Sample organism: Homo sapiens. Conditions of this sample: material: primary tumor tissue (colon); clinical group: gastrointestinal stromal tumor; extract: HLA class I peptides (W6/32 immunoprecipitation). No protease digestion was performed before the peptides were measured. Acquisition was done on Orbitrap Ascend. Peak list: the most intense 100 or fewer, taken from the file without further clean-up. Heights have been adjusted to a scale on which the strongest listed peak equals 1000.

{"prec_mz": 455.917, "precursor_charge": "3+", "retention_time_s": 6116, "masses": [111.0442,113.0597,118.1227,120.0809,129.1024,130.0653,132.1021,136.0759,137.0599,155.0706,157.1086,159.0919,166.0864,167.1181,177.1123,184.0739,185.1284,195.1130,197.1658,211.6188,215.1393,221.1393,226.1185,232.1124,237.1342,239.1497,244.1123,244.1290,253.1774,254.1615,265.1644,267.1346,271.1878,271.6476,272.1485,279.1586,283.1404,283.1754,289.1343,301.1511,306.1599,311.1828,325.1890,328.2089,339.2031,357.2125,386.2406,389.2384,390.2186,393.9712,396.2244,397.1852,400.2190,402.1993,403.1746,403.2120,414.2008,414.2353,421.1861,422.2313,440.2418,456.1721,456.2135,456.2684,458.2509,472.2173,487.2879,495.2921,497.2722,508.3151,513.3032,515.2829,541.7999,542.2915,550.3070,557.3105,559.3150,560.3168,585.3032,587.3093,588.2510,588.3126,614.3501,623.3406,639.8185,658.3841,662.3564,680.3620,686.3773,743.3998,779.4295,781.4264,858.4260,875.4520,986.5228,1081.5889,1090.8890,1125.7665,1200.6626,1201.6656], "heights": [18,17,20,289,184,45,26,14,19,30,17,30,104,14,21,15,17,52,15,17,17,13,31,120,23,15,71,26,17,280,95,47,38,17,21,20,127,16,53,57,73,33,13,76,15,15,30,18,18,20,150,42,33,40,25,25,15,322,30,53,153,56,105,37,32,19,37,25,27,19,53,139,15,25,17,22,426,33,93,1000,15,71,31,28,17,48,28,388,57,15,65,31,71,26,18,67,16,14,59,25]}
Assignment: RPWFVGDKITF (confident, 99%)
PTMs: none
Molecular formula: C67H96N16O15
Calculated mass: 1364.7241 Da
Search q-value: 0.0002
Source protein: Glutathione S-transferase Mu 4 (GSTM4, Q03013)
Protein positions: 145-155
Species: Homo sapiens
Order taken from the database: R1-P2
Peak assignments: b4 587.3093 | a4 559.3150 | y6 680.3620 | GDKI internal 414.2353 | F immonium 120.0809 | b2 254.1615 | b3 440.2418 | y1 166.0864 | b7 858.4260 | b4+i 588.3126 | b9-H2O 1081.5889 | y7 779.4295 | b10 1200.6626 | b5 686.3773 | GDK internal 301.1511 | b3-H2O 422.2313 | a5 658.3841 | y2 267.1346 | VGDK internal 400.2190 | a4+i 560.3168 | W immonium 159.0919 | y6-H2O 662.3564 | y5 623.3406 | DK internal 244.1290 | b10+i 1201.6656 | b2-NH3 237.1342 | y4 508.3151 | b8 986.5228 | y7(2+) 390.2186 | b3-H2O(2+) 211.6188 | IT internal 215.1393 | b9(2+) 550.3070 | b6 743.3998 | DKI internal 357.2125